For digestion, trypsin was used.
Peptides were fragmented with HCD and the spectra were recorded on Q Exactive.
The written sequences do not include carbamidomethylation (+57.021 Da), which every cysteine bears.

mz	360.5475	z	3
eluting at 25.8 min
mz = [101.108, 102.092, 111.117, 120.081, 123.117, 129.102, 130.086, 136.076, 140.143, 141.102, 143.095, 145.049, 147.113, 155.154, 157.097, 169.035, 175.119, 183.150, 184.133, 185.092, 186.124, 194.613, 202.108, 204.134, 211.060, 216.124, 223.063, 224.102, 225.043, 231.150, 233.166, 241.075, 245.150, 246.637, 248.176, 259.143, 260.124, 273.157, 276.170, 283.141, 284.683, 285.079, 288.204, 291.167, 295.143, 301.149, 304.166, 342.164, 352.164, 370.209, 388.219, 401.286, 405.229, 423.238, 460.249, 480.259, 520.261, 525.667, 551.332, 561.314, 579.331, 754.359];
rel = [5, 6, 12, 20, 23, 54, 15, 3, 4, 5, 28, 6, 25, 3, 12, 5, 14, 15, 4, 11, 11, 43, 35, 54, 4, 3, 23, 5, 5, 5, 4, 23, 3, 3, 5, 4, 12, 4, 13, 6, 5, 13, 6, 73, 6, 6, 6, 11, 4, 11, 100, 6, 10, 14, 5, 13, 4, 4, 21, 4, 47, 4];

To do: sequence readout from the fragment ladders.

A precursor at m/z 360.5475 with charge 3+ means a neutral mass of 1078.621 Da.

In the y series, reading runs from the C-terminus and begins at water plus a proton (19.018):
y1 147.113: +128.095 = K
y2 204.134: +57.021 = G
y3 291.167: +87.033 = S
y4 388.219: +97.052 = P
From the final y ion to the full peptide (MH+): 691.41 = an unassigned stretch

b series, read from the N-terminus, starting from a proton (1.007):
b2 276.170: +275.163 = possibly F + K
b3 423.238: +147.068 = F
b4 480.259: +57.021 = G
b5 579.331: +99.072 = V

b 579.331 plus y 388.219 differs from the neutral mass plus two protons by 113.09 = L/I

Result: [275.163]FGVLPSGK, incomplete where a mass is shown. L is written for L/I.

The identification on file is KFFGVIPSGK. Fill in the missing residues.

275.163 = KF (calculated 275.163)
Whole peptide: calculated 1078.618 Da, measured 1078.621.

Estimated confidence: 99%
Explained peaks: 388.22 is y4, 291.17 is y3, 129.10 is y1-H2O, 204.13 is y2, 579.33 is b5, 194.61 is y4^2+, 147.11 is y1, 551.33 is a5, 120.08 is imm F, 130.09 is y1-NH3, 423.24 is b3, 480.26 is b4, 276.17 is b2, 157.10 is int(GV), 186.12 is y2-H2O, 370.21 is y4-H2O, 185.09 is int(PS), 405.23 is b3-H2O, 304.17 is int(FGV), 295.14 is int(FF), 248.18 is a2, 101.11 is a1, 352.16 is int(FFG), 259.14 is b2-NH3, 273.16 is y3-H2O, 561.31 is b5-H2O